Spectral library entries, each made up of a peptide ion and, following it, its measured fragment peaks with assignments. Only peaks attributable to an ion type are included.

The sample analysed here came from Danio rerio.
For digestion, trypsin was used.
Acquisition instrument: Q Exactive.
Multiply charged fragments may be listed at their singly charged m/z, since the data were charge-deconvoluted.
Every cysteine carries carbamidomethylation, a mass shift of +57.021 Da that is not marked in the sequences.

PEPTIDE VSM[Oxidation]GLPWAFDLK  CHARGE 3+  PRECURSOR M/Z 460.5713
120.081 57 immonium F
129.102 41 y1-H2O
130.086 22 y1-NH3
147.113 49 y1
159.092 100 immonium W
159.111 13 a2
187.108 9 b2
191.118 13 int(AF-CO)
205.064 11 int(M[Oxidation]G)
219.113 10 int(AF)
235.074 17 int(SM[Oxidation])
242.186 8 y2-H2O
256.145 22 int(PW-CO)
260.197 78 y2
263.103 13 int(FD)
284.139 42 int(PW)
292.096 29 int(SM[Oxidation]G)
318.149 11 int(M[Oxidation]GL)
334.140 45 b3
355.177 9 int(PWA)
373.150 6 b4-H2O
375.224 22 y3
391.164 22 b4
405.180 14 int(SM[Oxidation]GL)
476.254 20 a5
486.237 11 b5-H2O
504.248 19 b5
520.220 6 int(WAFD)
522.292 36 y4
573.306 6 a6
593.329 66 y5
601.298 4 b6
617.268 11 int(PWAFD)
779.406 23 y6
876.460 33 y7
Match confidence: confident

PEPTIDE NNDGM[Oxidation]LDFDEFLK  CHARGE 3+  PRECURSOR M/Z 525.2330
102.055 14 immonium E
104.053 4 immonium M
120.081 100 immonium F
129.102 16 y1-H2O
130.086 16 y1-NH3
147.113 27 y1
201.124 7 int(LD-CO)
205.063 3 int(GM[Oxidation])
212.067 3 b2-NH3
229.093 7 b2
229.118 6 int(LD)
235.108 5 int(DF-CO)
245.076 10 int(DE)
260.196 9 y2
263.102 8 int(DF)
320.092 4 int(DGM[Oxidation])
384.114 4 b4-NH3
392.144 16 int(FDE)
401.141 12 b4
407.267 8 y3
531.147 4 b5-NH3
536.306 11 y4
548.176 14 b5
651.335 22 y5
798.403 22 y6
913.429 11 y7
Match confidence: confident

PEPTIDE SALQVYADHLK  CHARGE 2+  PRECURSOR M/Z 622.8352
101.071 26 immonium Q
110.072 64 immonium H
129.102 12 y1-H2O
130.087 9 y1-NH3
131.081 30 a2
136.076 34 immonium Y
147.113 22 y1
159.076 51 b2
200.140 9 int(QV-CO)
228.135 7 int(QV)
242.150 61 int(LQ)
251.150 12 int(HL)
253.093 6 int(DH)
260.196 8 y2
272.159 36 b3
324.129 5 int(ADH)
341.219 6 int(LQV)
366.176 6 int(DHL)
397.257 35 y3
400.218 19 b4
478.252 10 y8-H2O++
487.194 10 int(YADH)
512.281 12 y4
583.318 29 y5
746.381 98 y6
845.451 100 y7
955.502 8 y8-H2O
956.486 27 y8-NH3
973.507 42 y8
Match confidence: confident

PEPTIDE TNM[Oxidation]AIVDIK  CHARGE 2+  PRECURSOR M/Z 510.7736
129.102 87 y1-H2O
130.086 51 y1-NH3
147.113 100 y1
199.071 11 b2-NH3
216.098 24 b2
260.197 87 y2
375.224 19 y3
474.291 22 y4
587.375 25 y5
658.410 30 y6
805.444 37 y7
Match confidence: confident